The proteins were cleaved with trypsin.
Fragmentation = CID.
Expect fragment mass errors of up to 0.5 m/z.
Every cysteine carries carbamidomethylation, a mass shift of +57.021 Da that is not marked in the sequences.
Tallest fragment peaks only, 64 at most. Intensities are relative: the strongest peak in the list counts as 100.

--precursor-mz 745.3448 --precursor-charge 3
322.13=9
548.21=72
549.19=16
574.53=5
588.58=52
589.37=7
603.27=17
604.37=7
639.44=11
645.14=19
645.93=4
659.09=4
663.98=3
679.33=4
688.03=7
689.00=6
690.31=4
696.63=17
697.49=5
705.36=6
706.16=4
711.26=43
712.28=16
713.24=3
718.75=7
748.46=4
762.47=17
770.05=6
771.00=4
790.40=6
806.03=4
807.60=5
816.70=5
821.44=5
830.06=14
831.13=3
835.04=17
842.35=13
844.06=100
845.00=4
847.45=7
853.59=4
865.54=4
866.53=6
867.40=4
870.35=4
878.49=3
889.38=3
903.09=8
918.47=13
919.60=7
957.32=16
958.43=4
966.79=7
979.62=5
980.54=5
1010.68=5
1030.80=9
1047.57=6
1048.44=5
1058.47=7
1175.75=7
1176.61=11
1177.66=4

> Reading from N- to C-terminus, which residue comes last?
Arginine (R)

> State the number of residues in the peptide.
18 amino acid residues.

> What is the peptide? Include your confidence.
RIEGFPFAEETDMYPEFR - 99%

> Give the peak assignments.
{"322.13": "y2", "548.21": "y4", "549.19": "y4 13C", "588.58": "b10++", "603.27": "b5", "604.37": "b5 13C", "639.44": "b11++", "696.63": "b12++", "711.26": "y5", "712.28": "y5 13C", "762.47": "b13++", "835.04": "b14-H2O++", "842.35": "y6", "844.06": "b14++", "847.45": "b7", "918.47": "b8 or y15++", "957.32": "y7", "958.43": "y7 13C", "1047.57": "b9", "1048.44": "b9 13C", "1058.47": "y8", "1176.61": "b10", "1177.66": "b10 13C"}

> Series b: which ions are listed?
b5, b7, b9, b10, b11, b12, b13 and b14.

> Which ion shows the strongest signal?
The annotation at m/z 844.06 is b14++, which stands for the first 14 residues (RIEGFPFAEETDMY), charge 2+.

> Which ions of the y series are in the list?
y2, y4, y5, y6, y7 and y8.

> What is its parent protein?
Protein turtle homolog B (Igsf9b, E9PZ19, Mus musculus), residues 873 to 890; number of other genes with the same peptide: 1.